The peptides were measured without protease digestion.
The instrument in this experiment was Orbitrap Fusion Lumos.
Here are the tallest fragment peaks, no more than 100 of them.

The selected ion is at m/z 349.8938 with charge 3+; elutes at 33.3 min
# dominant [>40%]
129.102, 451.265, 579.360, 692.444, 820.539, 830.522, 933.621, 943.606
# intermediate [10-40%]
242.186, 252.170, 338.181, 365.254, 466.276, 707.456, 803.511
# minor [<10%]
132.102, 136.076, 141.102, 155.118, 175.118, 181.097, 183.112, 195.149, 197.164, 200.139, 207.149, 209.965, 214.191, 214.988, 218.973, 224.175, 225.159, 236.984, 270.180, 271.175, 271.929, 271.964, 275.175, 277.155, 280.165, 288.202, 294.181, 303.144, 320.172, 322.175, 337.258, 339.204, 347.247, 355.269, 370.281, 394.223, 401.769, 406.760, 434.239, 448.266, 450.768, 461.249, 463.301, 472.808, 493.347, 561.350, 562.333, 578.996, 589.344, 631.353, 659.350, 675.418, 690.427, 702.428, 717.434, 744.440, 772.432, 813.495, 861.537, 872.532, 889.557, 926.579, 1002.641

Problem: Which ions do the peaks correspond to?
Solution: y1 132.102; imm Y 136.076; a2 200.139; internal-LK-CO 214.191; internal-LK 242.186; y2-NH3 271.175; y2 288.202; internal-YR 320.172; b3-NH3 339.204; internal-LKL 355.269; internal-KLK 370.281; y3-NH3 434.239; internal-KYR 448.266; y3 451.265; y4-H2O 561.350; y4-NH3 562.333; y4 579.360; y5-NH3 675.418; y5 692.444; y6-NH3 803.511; y6 820.539; y7 933.621

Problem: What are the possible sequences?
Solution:
  NLKLKYRL, highly likely, 90%
  LNKLKIRY, less likely, 5%
The evidence is split between these peptides.